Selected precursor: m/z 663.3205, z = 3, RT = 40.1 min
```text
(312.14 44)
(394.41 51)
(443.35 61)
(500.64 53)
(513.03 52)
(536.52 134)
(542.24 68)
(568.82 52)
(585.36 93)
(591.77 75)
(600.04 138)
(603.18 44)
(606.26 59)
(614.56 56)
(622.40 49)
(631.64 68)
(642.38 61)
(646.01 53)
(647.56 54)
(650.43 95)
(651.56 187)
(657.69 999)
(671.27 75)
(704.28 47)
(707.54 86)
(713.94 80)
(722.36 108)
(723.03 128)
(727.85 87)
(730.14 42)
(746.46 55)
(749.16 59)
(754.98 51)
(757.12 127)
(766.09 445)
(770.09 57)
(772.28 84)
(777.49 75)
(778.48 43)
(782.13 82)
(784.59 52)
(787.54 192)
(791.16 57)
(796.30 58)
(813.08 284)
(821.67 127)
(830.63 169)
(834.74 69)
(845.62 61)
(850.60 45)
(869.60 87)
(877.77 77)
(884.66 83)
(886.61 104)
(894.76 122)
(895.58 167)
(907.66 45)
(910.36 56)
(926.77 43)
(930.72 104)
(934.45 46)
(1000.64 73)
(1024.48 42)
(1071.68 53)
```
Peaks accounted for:
650.43: y5
787.54: y6
886.61: y7
1000.64: y8
1071.68: y9
536.52: y9++
722.36: y12++
766.09: y13++
830.63: y14++
930.72: y16++
770.09: b14++
907.66: b16++
869.60: y7-NH3
757.12: y13-H2O++
821.67: y14-H2O++
312.14: b3-NH3
642.38: b6-H2O
772.28: b7-NH3
657.69: p-H2O+++
Ranking:
1) QAEESDEQANVHLSKFR (0.99)
Mods: none
Chemical formula: C83H130N26O31
Theoretical neutral mass: 1986.9395 Da
Precursor error: +0.1 ppm
Intensity explained: 48%
Bond coverage: 11 of 16
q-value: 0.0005
Source protein: Myosin-3 (LOC110075072, A0ABM5FM89)
Observed mass: 1986.940 Da
Stretches of unproven order: A2-E3, D6-Q8, L13-S14, K15-F16

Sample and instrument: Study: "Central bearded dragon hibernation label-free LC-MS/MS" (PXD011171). Material from Pogona vitticeps was analysed. Digestion protease: trypsin. Mass spectrometer: Orbitrap Fusion Lumos. Fragment m/z values are accurate only to about 0.5.